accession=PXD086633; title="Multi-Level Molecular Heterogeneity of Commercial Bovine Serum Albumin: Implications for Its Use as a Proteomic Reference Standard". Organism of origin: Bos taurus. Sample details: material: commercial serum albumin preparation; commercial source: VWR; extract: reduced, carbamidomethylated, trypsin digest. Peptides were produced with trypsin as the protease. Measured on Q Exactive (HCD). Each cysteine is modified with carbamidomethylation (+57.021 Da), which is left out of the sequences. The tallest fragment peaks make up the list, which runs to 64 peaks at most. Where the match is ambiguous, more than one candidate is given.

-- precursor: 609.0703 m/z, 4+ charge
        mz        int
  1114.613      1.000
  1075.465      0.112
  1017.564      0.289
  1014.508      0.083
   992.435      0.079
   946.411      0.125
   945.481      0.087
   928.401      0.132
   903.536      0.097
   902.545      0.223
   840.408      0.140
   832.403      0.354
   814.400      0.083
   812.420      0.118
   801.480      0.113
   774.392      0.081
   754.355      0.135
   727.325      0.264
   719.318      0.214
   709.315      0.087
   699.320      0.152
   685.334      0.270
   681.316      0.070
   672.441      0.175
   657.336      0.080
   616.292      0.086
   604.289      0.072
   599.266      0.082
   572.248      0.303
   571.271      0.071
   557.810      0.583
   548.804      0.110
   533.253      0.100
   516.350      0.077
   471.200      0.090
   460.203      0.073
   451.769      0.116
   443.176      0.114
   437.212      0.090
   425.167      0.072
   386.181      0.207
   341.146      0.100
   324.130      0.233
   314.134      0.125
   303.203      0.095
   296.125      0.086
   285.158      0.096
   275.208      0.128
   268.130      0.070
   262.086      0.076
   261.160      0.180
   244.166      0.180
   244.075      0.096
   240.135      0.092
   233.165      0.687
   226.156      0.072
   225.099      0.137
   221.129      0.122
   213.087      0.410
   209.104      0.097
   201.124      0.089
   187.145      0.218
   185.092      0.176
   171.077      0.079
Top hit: LFTFHADICTLPDTEK[Formyl]QIKK (strong)
Elemental formula: C110H173N27O33S | Matched intensity: 60% | Bond coverage: 10 of 19 | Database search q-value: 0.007 | Protein: Albumin (ALB, P02769) | Location: 529-548 | Observed mass: 2432.252 Da | Order not fixed by the main ion series: L1-F2, T3-D7, C9-L11, Q17-I18
Assigned peaks: 185.092 is int. PD-CO | 209.104 is int. HA | 213.087 is int. PD | 233.165 is a2 | 244.075 is int. CT-H2O | 261.160 is b2 | 262.086 is int. CT | 275.208 is y2 | 285.158 is int. K[Formyl]Q | 296.125 is int. PDT-H2O | 314.134 is int. PDT | 324.130 is int. HAD | 386.181 is int. TFH | 437.212 is int. HADI | 443.176 is int. PDTE | 451.769 is y7(2+) | 471.200 is int. FHAD | 516.350 is y4 | 533.253 is int. FTFH | 548.804 is y9-H2O(2+) | 557.810 is y9(2+) | 599.266 is int. PDTEK[Formyl] | 672.441 is y5 | 727.325 is int. PDTEK[Formyl]Q | 801.480 is y6 | 832.403 is b7 | 945.481 is b8 | 1017.564 is y8 | 1114.613 is y9